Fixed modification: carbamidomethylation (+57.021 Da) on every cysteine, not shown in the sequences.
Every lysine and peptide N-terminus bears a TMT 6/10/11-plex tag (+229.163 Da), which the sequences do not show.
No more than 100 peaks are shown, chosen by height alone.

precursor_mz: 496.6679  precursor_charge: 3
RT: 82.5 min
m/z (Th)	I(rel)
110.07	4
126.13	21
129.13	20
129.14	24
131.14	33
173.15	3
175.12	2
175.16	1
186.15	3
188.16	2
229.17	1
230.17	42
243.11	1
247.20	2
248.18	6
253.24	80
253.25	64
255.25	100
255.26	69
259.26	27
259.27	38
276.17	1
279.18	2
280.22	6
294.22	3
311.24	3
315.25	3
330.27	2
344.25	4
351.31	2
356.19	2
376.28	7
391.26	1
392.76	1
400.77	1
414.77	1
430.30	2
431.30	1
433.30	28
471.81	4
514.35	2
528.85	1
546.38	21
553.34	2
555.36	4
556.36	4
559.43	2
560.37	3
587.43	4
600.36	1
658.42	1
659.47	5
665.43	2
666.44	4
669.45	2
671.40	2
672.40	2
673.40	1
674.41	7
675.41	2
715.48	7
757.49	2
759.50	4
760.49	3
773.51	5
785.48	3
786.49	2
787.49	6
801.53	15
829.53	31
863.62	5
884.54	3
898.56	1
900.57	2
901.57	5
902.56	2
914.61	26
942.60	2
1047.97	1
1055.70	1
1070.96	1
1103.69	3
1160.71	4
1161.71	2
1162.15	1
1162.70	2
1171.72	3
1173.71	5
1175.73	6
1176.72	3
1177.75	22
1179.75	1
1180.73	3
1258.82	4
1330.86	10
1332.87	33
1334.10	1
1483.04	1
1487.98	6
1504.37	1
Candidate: KQNIIGK
ID confidence: highly likely, 90%
Calculated mass: 1486.9804 Da; Precursor mass error: +1.0 ppm; Intensity explained: 31%; From protein: Pseudouridylate synthase / pseudouridine kinase (MGAL_10B065941, A0A8B6EIR6); Residues: 289-295; Organism: Mytilus galloprovincialis; Precursor neutral mass: 1486.982 Da
Ions assigned:
mz,ion
126.13,reporter ion
129.13,reporter ion
129.14,reporter ion
131.14,reporter ion
230.17,whole tag
294.22,b1++
376.28,y1
433.30,y2
471.81,b4++
546.38,y3
559.43,a1
587.43,b1
659.47,y4
715.48,b2
773.51,y5
801.53,a3
829.53,b3
884.54,y6-NH3
901.57,y6
942.60,b4
1055.70,b5
1487.98,precursor

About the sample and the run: Taxon: Mytilus galloprovincialis. The peptides result from digestion with trypsin. Spectra were acquired on LTQ Orbitrap Elite.